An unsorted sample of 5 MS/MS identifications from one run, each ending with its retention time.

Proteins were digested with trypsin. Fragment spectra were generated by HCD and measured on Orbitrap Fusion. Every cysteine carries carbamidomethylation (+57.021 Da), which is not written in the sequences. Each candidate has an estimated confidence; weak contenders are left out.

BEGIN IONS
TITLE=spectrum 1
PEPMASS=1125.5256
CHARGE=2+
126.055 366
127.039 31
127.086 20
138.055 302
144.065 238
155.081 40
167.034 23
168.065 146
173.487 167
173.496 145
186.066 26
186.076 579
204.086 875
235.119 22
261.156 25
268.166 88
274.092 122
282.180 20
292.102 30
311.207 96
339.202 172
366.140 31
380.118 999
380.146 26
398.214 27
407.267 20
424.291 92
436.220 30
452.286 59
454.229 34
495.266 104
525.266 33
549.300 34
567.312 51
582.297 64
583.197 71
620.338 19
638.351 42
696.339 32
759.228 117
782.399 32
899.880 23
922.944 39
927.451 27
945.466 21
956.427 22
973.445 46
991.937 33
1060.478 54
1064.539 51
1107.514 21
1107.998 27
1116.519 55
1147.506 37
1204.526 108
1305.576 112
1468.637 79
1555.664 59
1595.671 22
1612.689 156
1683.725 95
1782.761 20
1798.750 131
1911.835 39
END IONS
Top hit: GPLAIDAGSYTGSSGGYNSPHNK
Confidence: almost certain, 99%
What each peak is: 127.086 -> a2+; 155.081 -> b2+; 261.156 -> y2+; 268.166 -> b3+; 282.180 -> int PLA; 311.207 -> a4+; 339.202 -> b4+; 398.214 -> y3+; 424.291 -> a5+; 452.286 -> b5+; 495.266 -> y4+; 549.300 -> b6-H2O+; 567.312 -> b6+; 582.297 -> y5+; 620.338 -> b7-H2O+; 638.351 -> b7+; 696.339 -> y6+; 782.399 -> b9+; 899.880 -> y18++; 927.451 -> b10-H2O+; 945.466 -> b10+; 956.427 -> y19++; 973.445 -> y9+; 991.937 -> y20++; 1060.478 -> y10+; 1116.519 -> p-H2O++; 1147.506 -> y11+; 1204.526 -> y12+; 1305.576 -> y13+; 1468.637 -> y14+; 1555.664 -> y15+; 1595.671 -> y16-NH3+; 1612.689 -> y16+; 1683.725 -> y17+; 1798.750 -> y18+; 1911.835 -> y19+
RT (min): 36.6

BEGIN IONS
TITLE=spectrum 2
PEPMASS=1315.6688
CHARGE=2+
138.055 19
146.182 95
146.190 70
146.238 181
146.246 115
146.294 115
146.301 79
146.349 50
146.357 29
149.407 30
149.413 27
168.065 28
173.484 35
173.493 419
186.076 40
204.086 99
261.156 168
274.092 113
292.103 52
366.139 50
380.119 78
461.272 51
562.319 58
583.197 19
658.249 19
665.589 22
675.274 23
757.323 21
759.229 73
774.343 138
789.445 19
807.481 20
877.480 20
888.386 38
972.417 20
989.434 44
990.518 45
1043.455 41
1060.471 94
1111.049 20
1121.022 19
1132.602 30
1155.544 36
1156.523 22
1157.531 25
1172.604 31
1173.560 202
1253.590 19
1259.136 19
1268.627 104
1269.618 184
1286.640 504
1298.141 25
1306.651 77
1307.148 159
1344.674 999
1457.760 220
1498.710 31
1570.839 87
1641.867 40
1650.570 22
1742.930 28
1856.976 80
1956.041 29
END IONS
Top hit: NGDSGMLVNTALLPDAANSNITSIGGK
Confidence: almost certain, 99%
What each peak is: 261.156 -> y3+; 461.272 -> y5+; 562.319 -> y6+; 658.249 -> b7-NH3+; 675.274 -> b7+; 757.323 -> b8-NH3+; 774.343 -> b8+; 789.445 -> y8+; 888.386 -> b9+; 972.417 -> b10-NH3+; 989.434 -> b10+; 990.518 -> y10+; 1043.455 -> b11-NH3+; 1060.471 -> b11+; 1132.602 -> y12+; 1155.544 -> b12-H2O+; 1156.523 -> b12-NH3+; 1157.531 -> b12-NH3+ isotope; 1172.604 -> y24++; 1173.560 -> b12+; 1268.627 -> b13-H2O+; 1269.618 -> b13-NH3+; 1286.640 -> b13+; 1306.651 -> p-H2O++; 1307.148 -> p-NH3++; 1344.674 -> y14+; 1457.760 -> y15+; 1498.710 -> b15+; 1570.839 -> y16+; 1641.867 -> y17+; 1742.930 -> y18+; 1856.976 -> y19+; 1956.041 -> y20+
RT (min): 57.5

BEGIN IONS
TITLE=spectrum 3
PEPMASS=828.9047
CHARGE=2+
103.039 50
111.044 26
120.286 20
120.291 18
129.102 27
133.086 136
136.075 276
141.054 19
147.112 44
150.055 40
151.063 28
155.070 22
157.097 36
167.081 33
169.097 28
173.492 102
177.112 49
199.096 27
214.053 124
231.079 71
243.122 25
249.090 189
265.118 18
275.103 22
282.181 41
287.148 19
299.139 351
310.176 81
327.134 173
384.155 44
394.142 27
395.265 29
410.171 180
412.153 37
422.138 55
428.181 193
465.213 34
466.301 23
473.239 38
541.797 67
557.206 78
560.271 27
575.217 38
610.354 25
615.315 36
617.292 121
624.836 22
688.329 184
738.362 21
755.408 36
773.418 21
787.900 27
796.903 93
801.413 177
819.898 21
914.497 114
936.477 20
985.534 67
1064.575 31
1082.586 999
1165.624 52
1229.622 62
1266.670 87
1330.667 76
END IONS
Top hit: YYTM[+15.9949]PALLAGSYYK
Confidence: almost certain, 99%
What each peak is: 129.102 -> y1-H2O+; 136.075 -> imm. Y; 147.112 -> y1+; 169.097 -> int PA; 231.079 -> int TM[+15.9949]-H2O; 249.090 -> int TM[+15.9949]; 265.118 -> int YT; 282.181 -> int PAL; 299.139 -> a2+; 310.176 -> y2+; 327.134 -> b2+; 394.142 -> int YTM[+15.9949]-H2O; 395.265 -> int PALL; 410.171 -> b3-H2O+; 412.153 -> int YTM[+15.9949]; 428.181 -> b3+; 466.301 -> int PALLA; 473.239 -> y3+; 541.797 -> y10++; 557.206 -> b4-H2O+; 560.271 -> y4+; 575.217 -> b4+; 615.315 -> y11++; 617.292 -> y5+; 688.329 -> y6+; 738.362 -> y13-H2O++; 796.903 -> p-CH4SO++; 801.413 -> y7+; 819.898 -> p-H2O++; 914.497 -> y8+; 985.534 -> y9+; 1064.575 -> y10-H2O+; 1082.586 -> y10+; 1165.624 -> y11-CH4SO+; 1229.622 -> y11+; 1266.670 -> y12-CH4SO+; 1330.667 -> y12+
RT (min): 48.9

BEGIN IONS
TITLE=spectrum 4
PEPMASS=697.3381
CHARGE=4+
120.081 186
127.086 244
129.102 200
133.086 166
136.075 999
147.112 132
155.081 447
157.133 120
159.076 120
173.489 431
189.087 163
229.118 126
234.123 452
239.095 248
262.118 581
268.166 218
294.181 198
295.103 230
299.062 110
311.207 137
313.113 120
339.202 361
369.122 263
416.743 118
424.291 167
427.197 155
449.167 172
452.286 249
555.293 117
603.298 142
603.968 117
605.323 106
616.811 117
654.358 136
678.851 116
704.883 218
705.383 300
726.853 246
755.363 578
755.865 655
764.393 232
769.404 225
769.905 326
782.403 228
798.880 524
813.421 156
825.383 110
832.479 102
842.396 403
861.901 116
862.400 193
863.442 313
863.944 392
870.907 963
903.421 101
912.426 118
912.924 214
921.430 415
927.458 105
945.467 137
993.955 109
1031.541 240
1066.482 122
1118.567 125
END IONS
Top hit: GPLAIDAGSYTGSSGGYNSPHNKNFFK
Confidence: almost certain, 99%
What each peak is: 120.081 -> imm. F; 127.086 -> a2+; 129.102 -> y1-H2O+; 136.075 -> imm. Y; 147.112 -> y1+; 155.081 -> b2+; 159.076 -> int TG; 229.118 -> int ID; 234.123 -> int NF-CO; 262.118 -> int NF; 268.166 -> b3+; 294.181 -> y2+; 311.207 -> a4+; 339.202 -> b4+; 424.291 -> a5+; 452.286 -> b5+; 555.293 -> y4+; 616.811 -> y10++; 726.853 -> y12++; 755.363 -> y13++; 755.865 -> y13++ isotope; 764.393 -> b9-H2O+; 782.403 -> b9+; 798.880 -> y14++; 842.396 -> y15++; 861.901 -> y16-H2O++; 862.400 -> y16-NH3++; 870.907 -> y16++; 912.426 -> y17-H2O++; 912.924 -> y17-NH3++; 921.430 -> y17++; 927.458 -> b10-H2O+; 945.467 -> b10+; 993.955 -> y18-H2O++; 1031.541 -> y8+; 1066.482 -> y20-NH3++; 1118.567 -> y9+
RT (min): 46.2

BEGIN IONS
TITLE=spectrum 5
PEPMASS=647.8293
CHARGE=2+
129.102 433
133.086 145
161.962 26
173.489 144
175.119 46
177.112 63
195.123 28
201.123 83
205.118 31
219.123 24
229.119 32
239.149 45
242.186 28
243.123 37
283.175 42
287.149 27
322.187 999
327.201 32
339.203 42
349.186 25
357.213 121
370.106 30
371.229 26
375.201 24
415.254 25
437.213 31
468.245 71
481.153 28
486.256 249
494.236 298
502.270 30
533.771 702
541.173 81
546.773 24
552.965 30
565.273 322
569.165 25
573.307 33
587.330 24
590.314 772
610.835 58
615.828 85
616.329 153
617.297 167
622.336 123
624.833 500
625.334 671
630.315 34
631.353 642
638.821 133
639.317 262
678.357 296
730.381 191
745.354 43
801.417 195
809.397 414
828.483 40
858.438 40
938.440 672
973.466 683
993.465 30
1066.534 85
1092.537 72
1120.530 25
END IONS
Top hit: DLKEMLAGDFR
Confidence: almost certain, 99%
What each peak is: 175.119 -> y1+; 201.123 -> a2+; 229.119 -> b2+; 242.186 -> int LK; 322.187 -> y2+; 339.203 -> b3-H2O+; 357.213 -> b3+; 371.229 -> int LKE; 437.213 -> y3+; 468.245 -> b4-H2O+; 486.256 -> b4+; 494.236 -> y4+; 502.270 -> int LKEM; 533.771 -> y9++; 565.273 -> y5+; 590.314 -> y10++; 617.297 -> b5+; 638.821 -> p-H2O++; 639.317 -> p-NH3++; 678.357 -> y6+; 730.381 -> b6+; 801.417 -> b7+; 809.397 -> y7+; 858.438 -> b8+; 938.440 -> y8+; 973.466 -> b9+; 1066.534 -> y9+; 1092.537 -> a10+; 1120.530 -> b10+
RT (min): 53.5